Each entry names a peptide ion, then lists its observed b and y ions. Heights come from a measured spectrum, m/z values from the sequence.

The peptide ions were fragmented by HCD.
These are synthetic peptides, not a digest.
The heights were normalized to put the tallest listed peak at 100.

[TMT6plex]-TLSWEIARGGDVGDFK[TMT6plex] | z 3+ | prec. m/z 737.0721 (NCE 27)
331.2179 Th, 19 [b1]
376.2757 Th, 36 [y1]
444.3019 Th, 22 [b2]
523.3442 Th, 71 [y2]
531.3340 Th, 12 [b3]
590.3196 Th, 2 [y9(2+)]
593.8427 Th, 14 [b8(2+)]
625.8382 Th, 5 [y10(2+)]
638.3711 Th, 5 [y3]
682.3802 Th, 17 [y11(2+)]
695.3926 Th, 22 [y4]
708.3777 Th, 100 [b11(2+)]
717.4133 Th, 12 [b4]
746.9015 Th, 5 [y12(2+)]
786.4226 Th, 3 [b13(2+)]
794.4610 Th, 51 [y5]
839.9412 Th, 6 [y13(2+)]
843.9361 Th, 84 [b14(2+)]
846.4559 Th, 41 [b5]
883.4572 Th, 13 [y14(2+)]
917.4703 Th, 2 [b15(2+)]
959.5400 Th, 14 [b6]
966.5094 Th, 3 [y7]
1023.5308 Th, 20 [y8]
1030.5770 Th, 9 [b7]
1415.7480 Th, 4 [b11]

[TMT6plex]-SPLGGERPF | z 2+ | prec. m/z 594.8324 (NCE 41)
166.0863 Th, 3 [y1]
263.1390 Th, 78 [y2]
317.2022 Th, 76 [b1]
414.2550 Th, 4 [b2]
419.2401 Th, 19 [y3]
436.7349 Th, 2 [y8(2+)]
463.7665 Th, 40 [b7(2+)]
512.2928 Th, 4 [b8(2+)]
527.3391 Th, 30 [b3]
548.2827 Th, 2 [y4]
584.3605 Th, 27 [b4]
605.3042 Th, 4 [y5]
641.3820 Th, 37 [b5]
662.3256 Th, 31 [y6]
770.4246 Th, 40 [b6]
775.4097 Th, 21 [y7]
872.4625 Th, 100 [y8]

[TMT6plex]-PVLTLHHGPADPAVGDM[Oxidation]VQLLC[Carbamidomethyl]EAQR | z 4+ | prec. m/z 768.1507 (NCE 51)
175.1190 Th, 75 [y1]
252.1323 Th, 6 [y4(2+)]
303.1775 Th, 10 [y2]
374.2146 Th, 40 [y3]
426.2914 Th, 54 [b2]
445.7867 Th, 13 [b6(2+)]
456.5926 Th, 14 [b11(3+)]
503.2572 Th, 17 [y4]
514.3162 Th, 15 [b7(2+)]
539.3754 Th, 64 [b3]
542.8269 Th, 47 [b8(2+)]
591.3533 Th, 9 [b9(2+)]
626.8718 Th, 18 [b10(2+)]
640.4232 Th, 100 [b4]
663.2879 Th, 29 [y5]
684.3853 Th, 86 [b11(2+)]
732.9117 Th, 6 [b12(2+)]
753.5072 Th, 75 [b5]
768.4302 Th, 16 [b13(2+)]
776.3719 Th, 27 [y6]
889.4560 Th, 13 [y7]
890.5661 Th, 47 [b6]
1017.5146 Th, 12 [y8]
1027.6250 Th, 6 [b7]

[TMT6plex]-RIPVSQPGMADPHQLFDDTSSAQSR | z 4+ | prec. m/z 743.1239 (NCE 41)
175.1190 Th, 14 [y1]
193.6393 Th, 3 [b1(2+)]
262.1510 Th, 5 [y2]
298.7077 Th, 2 [b3(2+)]
348.2419 Th, 3 [b4(2+)]
386.2713 Th, 16 [b1]
390.2096 Th, 3 [y3]
391.7579 Th, 9 [b5(2+)]
455.7872 Th, 29 [b6(2+)]
461.2467 Th, 5 [y4]
499.3554 Th, 5 [b2]
504.3136 Th, 8 [b7(2+)]
532.8243 Th, 51 [b8(2+)]
539.2907 Th, 1 [b13(3+)]
548.2787 Th, 6 [y5]
598.3446 Th, 26 [b9(2+)]
633.8632 Th, 13 [b10(2+)]
635.3107 Th, 9 [y6]
691.3766 Th, 100 [b11(2+)]
695.4766 Th, 5 [b4]
736.3584 Th, 39 [y7]
739.9030 Th, 6 [b12(2+)]
782.5086 Th, 9 [b5]
851.3854 Th, 24 [y8]
852.3846 Th, 9 [y15(2+)]
910.5671 Th, 20 [b6]
966.4123 Th, 16 [y9]
1064.6414 Th, 5 [b8]
1113.4807 Th, 24 [y10]
1195.6819 Th, 1 [b9]
1226.5648 Th, 23 [y11]
1354.6233 Th, 8 [y12]
1381.7460 Th, 4 [b11]

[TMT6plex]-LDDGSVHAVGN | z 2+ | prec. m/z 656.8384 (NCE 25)
360.1878 Th, 6 [y4]
477.2481 Th, 48 [b7(2+)]
497.2467 Th, 9 [y5]
512.7667 Th, 100 [b8(2+)]
562.3009 Th, 79 [b9(2+)]
573.3082 Th, 6 [b3]
590.8116 Th, 33 [b10(2+)]
816.4301 Th, 12 [b6]
953.4890 Th, 6 [b7]

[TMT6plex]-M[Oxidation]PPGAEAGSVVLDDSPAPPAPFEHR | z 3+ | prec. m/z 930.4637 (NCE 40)
175.1190 Th, 51 [y1]
312.1779 Th, 84 [y2]
343.1745 Th, 26 [y5(2+)]
377.2056 Th, 80 [b1]
378.6930 Th, 5 [y6(2+)]
427.2194 Th, 18 [y7(2+)]
441.2205 Th, 15 [y3]
474.2584 Th, 9 [b2]
475.7458 Th, 38 [y8(2+)]
588.2889 Th, 14 [y4]
628.3326 Th, 51 [b4]
685.3416 Th, 80 [y5]
699.3697 Th, 73 [b5]
756.3787 Th, 27 [y6]
828.4123 Th, 94 [b6]
853.4315 Th, 82 [y7]
899.4494 Th, 14 [b7]
917.4601 Th, 2 [y17(2+)]
950.4843 Th, 100 [y8]
956.4709 Th, 14 [b8]
1021.5214 Th, 18 [y9]
1043.5029 Th, 31 [b9]
1118.5741 Th, 65 [y10]
1142.5713 Th, 14 [b10]
1205.6062 Th, 39 [y11]
1241.6398 Th, 5 [b11]
1320.6332 Th, 15 [y12]
1435.6600 Th, 14 [y13]
1548.7441 Th, 12 [y14]
1647.8125 Th, 5 [y15]

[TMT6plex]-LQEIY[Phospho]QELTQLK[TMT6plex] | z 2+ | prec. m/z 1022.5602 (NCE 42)
343.2543 Th, 70 [b1]
376.2757 Th, 81 [y1]
471.3128 Th, 51 [b2]
489.3598 Th, 47 [y2]
600.3555 Th, 100 [b3]
617.4184 Th, 18 [y3]
713.4395 Th, 48 [b4]
718.4661 Th, 26 [y4]
831.5501 Th, 11 [y5]
956.4692 Th, 17 [b5]
960.5927 Th, 11 [y6]
1084.5277 Th, 8 [b6]
1088.6512 Th, 7 [y7]
1213.5703 Th, 15 [b7]
1326.6544 Th, 7 [b8]

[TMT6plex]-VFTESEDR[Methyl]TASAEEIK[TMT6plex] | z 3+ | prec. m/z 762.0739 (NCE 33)
329.2386 Th, 56 [b1]
376.2757 Th, 34 [y1]
476.3070 Th, 15 [b2]
489.3598 Th, 32 [y2]
577.3547 Th, 9 [b3]
604.3115 Th, 10 [b8(2+)]
618.4024 Th, 29 [y3]
624.3615 Th, 100 [y9(2+)]
654.8353 Th, 12 [b9(2+)]
681.8749 Th, 77 [y10(2+)]
706.3973 Th, 23 [b4]
733.8699 Th, 8 [b11(2+)]
789.9122 Th, 27 [y12(2+)]
818.4821 Th, 16 [y5]
833.9097 Th, 12 [b13(2+)]
854.4335 Th, 10 [y13(2+)]
898.4310 Th, 23 [b14(2+)]
904.9574 Th, 18 [y14(2+)]
905.5141 Th, 30 [y6]
922.4719 Th, 33 [b6]
954.9730 Th, 10 [b15(2+)]
976.5513 Th, 12 [y7]
978.4916 Th, 63 [y15(2+)]
1037.4989 Th, 35 [b7]
1077.5989 Th, 7 [y8]

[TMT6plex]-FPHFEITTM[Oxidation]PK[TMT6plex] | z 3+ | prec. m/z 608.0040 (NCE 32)
237.1679 Th, 5 [y2(2+)]
306.1788 Th, 33 [b3(2+)]
310.6856 Th, 4 [y3(2+)]
361.2094 Th, 1 [y4(2+)]
376.2757 Th, 10 [y1]
377.2386 Th, 11 [b1]
379.7130 Th, 20 [b4(2+)]
444.2343 Th, 100 [b5(2+)]
473.3285 Th, 92 [y2]
500.7763 Th, 27 [b6(2+)]
551.3002 Th, 7 [b7(2+)]
601.8240 Th, 3 [b8(2+)]
611.3503 Th, 29 [b3]
620.3639 Th, 11 [y3]
675.3417 Th, 1 [b9(2+)]
721.4116 Th, 14 [y4]
822.4592 Th, 14 [y5]
887.4613 Th, 12 [b5]
935.5433 Th, 4 [y6]
1000.5453 Th, 8 [b6]
1064.5859 Th, 2 [y7]
1101.5930 Th, 2 [b7]

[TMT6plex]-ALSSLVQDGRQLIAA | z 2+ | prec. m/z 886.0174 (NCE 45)
161.0921 Th, 4 [y2]
274.1761 Th, 1 [y3]
301.2073 Th, 100 [b1]
414.2914 Th, 34 [b2]
501.3234 Th, 29 [b3]
588.3555 Th, 44 [b4]
628.8616 Th, 4 [b10(2+)]
671.4199 Th, 3 [y6]
692.8909 Th, 2 [b11(2+)]
701.4395 Th, 38 [b5]
728.4413 Th, 38 [y7]
800.5079 Th, 18 [b6]
843.4683 Th, 3 [y8]
928.5665 Th, 4 [b7]
971.5269 Th, 1 [y9]
1043.5934 Th, 5 [b8]
1070.5953 Th, 2 [y10]
1100.6149 Th, 2 [b9]
1183.6793 Th, 1 [y11]
1270.7114 Th, 2 [y12]
1357.7434 Th, 2 [y13]
1470.8275 Th, 1 [y14]